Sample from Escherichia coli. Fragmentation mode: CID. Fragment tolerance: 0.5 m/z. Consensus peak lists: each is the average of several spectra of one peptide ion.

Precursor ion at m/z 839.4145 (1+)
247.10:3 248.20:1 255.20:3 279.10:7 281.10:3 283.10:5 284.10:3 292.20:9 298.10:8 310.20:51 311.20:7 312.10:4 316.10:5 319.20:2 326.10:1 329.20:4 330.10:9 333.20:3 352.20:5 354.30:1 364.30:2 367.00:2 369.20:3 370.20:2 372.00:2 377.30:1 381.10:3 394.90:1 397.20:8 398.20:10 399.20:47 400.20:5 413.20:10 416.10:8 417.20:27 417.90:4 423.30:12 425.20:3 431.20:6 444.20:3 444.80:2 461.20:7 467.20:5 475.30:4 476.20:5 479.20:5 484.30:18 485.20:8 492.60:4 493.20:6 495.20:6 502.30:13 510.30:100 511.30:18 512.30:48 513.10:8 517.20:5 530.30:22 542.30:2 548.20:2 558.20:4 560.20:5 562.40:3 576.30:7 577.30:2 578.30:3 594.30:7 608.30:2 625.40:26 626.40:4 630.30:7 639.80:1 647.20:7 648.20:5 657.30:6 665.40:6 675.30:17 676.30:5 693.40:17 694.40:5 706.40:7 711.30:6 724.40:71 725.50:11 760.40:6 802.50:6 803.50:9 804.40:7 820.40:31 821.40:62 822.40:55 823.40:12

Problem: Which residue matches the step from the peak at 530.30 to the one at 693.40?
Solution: For a gap of 163.10, the match is tyrosine (Y), with residue mass 163.06.

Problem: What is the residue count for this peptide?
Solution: 7 residues in total.

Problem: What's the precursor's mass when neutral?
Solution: (m/z − 1.00728) × 1 = 838.407 Da.

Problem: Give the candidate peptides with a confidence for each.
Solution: DVDSIYK
Probability correct: 99%

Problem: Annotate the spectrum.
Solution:
y2-H2O: 292.20
y2: 310.20
b3: 330.10
b4-H2O: 399.20
b4-H2O isotope: 400.20
b4: 417.20
y3: 423.30
a5: 502.30
y4: 510.30
y4 isotope: 511.30
b5-H2O: 512.30
b5: 530.30
y5: 625.40
y5 isotope: 626.40
b6-H2O: 675.30
b6-H2O isotope: 676.30
b6: 693.40
b6 isotope: 694.40
y6: 724.40
y6 isotope: 725.50
precursor-H2O: 821.40

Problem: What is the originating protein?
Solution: CTP synthase (pyrG, P0A7E5), residues 240 to 246.

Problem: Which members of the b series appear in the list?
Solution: b3, b4, b5 and b6.

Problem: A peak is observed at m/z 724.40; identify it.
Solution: The peak at m/z 724.40 comes from y6, that is, the last 6 residues (VDSIYK), charge 1+.

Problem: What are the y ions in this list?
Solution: y2, y3, y4, y5 and y6.